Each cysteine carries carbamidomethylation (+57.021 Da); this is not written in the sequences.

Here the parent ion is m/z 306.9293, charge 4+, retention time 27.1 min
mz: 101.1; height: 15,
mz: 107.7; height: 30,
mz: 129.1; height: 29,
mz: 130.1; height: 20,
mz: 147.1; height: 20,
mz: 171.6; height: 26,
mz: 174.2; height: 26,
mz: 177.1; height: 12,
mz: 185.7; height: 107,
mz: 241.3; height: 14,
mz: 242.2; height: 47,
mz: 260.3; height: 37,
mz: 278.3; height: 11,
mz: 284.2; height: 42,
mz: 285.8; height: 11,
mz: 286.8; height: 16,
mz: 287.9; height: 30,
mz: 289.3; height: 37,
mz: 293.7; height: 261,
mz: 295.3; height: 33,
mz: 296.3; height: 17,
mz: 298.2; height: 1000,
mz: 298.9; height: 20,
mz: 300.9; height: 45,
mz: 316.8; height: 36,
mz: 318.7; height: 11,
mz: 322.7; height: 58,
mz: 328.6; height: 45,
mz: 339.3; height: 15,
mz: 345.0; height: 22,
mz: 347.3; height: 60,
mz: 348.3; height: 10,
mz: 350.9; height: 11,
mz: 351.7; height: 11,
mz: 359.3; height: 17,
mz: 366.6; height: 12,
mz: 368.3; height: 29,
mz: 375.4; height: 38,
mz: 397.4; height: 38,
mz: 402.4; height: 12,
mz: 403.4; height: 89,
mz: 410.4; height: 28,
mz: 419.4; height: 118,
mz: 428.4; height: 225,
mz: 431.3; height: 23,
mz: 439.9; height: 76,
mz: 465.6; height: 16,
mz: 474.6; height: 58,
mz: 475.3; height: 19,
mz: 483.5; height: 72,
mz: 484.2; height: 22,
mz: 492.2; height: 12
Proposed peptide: KIQEHLESLK (confident)
Elemental formula: C54H93N15O17 | Precursor mass error: +0.6 ppm | Cleavages seen: 5 of 9 | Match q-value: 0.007 | Organism: Magallana gigas | Order not shown by the fragments: K1-Q3, E4-H5, L9-K10
Peak assignments:
185.7 → b3^2+
260.3 → y2
293.7 → b7^3+
295.3 → y5^2+
347.3 → y3
375.4 → b6^2+
419.4 → y7-18^2+
428.4 → y7^2+
439.9 → b7^2+

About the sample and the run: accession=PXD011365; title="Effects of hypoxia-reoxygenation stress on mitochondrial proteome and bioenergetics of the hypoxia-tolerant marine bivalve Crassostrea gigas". The biological source of the sample is Magallana gigas. The sample: material: gill mitochondria; extract: phosphoprotein-enriched mitochondrial proteins. Digestion protease: trypsin. Fragmentation: CID. Fragment m/z values are accurate only to about 0.5.